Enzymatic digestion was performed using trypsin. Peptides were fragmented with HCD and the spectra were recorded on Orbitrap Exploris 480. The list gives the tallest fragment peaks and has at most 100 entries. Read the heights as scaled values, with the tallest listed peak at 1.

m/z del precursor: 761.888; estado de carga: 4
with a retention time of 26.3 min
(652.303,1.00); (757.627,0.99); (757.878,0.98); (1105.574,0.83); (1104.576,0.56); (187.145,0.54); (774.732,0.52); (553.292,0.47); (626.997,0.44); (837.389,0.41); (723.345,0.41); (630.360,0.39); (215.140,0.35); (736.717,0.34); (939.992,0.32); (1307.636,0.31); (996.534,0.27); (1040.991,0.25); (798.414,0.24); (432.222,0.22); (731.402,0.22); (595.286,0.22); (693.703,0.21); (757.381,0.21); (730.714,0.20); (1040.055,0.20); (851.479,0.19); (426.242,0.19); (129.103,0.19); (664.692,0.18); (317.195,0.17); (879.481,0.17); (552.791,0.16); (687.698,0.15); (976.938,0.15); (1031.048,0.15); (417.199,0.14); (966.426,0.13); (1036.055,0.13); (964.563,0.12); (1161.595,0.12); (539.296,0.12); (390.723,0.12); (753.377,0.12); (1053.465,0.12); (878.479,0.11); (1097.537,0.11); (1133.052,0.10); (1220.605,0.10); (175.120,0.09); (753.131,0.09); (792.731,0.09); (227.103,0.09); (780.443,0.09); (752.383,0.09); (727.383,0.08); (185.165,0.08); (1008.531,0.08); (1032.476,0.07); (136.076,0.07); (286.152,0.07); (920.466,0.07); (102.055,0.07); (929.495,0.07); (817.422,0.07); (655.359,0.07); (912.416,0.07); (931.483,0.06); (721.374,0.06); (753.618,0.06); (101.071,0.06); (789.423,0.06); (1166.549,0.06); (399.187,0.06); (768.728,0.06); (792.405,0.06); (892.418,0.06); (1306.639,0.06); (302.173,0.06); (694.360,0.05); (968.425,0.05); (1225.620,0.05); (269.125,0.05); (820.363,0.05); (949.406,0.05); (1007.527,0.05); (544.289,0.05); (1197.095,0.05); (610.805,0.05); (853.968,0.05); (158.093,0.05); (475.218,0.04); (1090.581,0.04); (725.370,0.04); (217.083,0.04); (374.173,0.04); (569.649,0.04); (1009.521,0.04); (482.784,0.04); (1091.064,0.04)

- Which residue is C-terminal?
  R, that is, arginine.

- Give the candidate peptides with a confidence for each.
  * ERPGVIQAIKEAREEGDLSENAGYDAAR | very strong, 98%

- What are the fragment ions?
  y(1) (175.12), y(3) (317.20), y(4) (432.22), y(5) (595.29), y(6) (652.30), y(7) (723.35), y(8) (837.39), y(9) (966.43), y(10) (1053.47), y(11) (1166.55), y(17)(2+) (912.42), y(18)(2+) (976.94), y(19)(2+) (1040.99), y(20)(2+) (1097.54), y(21)(2+) (1133.05), y(26)(3+) (920.47), b(2) (286.15), b(5) (539.30), b(7) (780.44), b(7)(2+) (390.72), b(8) (851.48), b(8)(2+) (426.24), b(9) (964.56), b(9)(2+) (482.78), b(15)(2+) (853.97), b(15)(3+) (569.65), b(17)(2+) (939.99), b(17)(3+) (627.00), b(18)(2+) (996.53), b(18)(3+) (664.69), b(19)(2+) (1040.06), b(19)(3+) (693.70), b(20)(2+) (1104.58), b(20)(3+) (736.72), b(21)(2+) (1161.60), b(21)(3+) (774.73), b(22)(3+) (798.41), b(23)(2+) (1225.62), b(23)(3+) (817.42), y(1)-NH3 (158.09), y(8)-NH3 (820.36), y(9)-NH3 (949.41), y(18)-NH3(2+) (968.43), y(19)-NH3(2+) (1032.48), b(2)-NH3 (269.13), b(17)-NH3(2+) (931.48), b(19)-H2O(2+) (1031.05), a(1) (102.06), prec-H2O(4+) (757.38), prec-NH3(4+) (757.63), internal SE (217.08), Imm-Q (101.07), Imm-Y (136.08), prec-NH3(4+) isotope (757.88)
Likely interfering peptide: TLSDPEFTPGSTLR (2+), giving b(2) (215.14), b(3) (302.17), b(4) (417.20), y(6) (630.36), y(8) (878.48), y(9) (1007.53), y(12) (1306.64)